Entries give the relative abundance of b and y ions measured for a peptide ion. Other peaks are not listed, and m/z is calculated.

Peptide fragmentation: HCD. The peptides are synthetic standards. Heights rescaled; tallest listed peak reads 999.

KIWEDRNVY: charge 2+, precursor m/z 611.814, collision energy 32
182.081 [30] <y1>, 242.186 [70] <b2>, 428.266 [20] <b3>, 471.743 [40] <b7²⁺>
521.277 [60] <b8²⁺>, 551.294 [90] <y4>, 557.308 [10] <b4>, 666.321 [160] <y5>
795.363 [190] <y6>, 942.479 [20] <b7>, 981.442 [999] <y7>, 1094.526 [290] <y8>

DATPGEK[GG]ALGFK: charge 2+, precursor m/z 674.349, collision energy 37
147.113 [290] <y1>, 187.071 [669] <b2>, 288.119 [120] <b3>, 294.181 [130] <y2>
351.203 [280] <y3>, 464.287 [180] <y4>, 530.793 [999] <y9²⁺>, 535.324 [260] <y5>
581.317 [40] <y10²⁺>, 777.462 [180] <y6>, 906.504 [130] <y7>, 963.526 [460] <y8>
1060.579 [819] <y9>

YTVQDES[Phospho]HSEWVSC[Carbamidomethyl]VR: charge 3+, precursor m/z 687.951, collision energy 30
175.119 [160] <y1>, 265.118 [859] <b2>, 521.250 [999] <y4>, 620.318 [480] <y5>
785.803 [350] <y12²⁺>, 806.398 [779] <y6>, 899.367 [589] <y14²⁺>, 935.440 [170] <y7>
949.891 [539] <y15²⁺>, 1022.472 [330] <y8>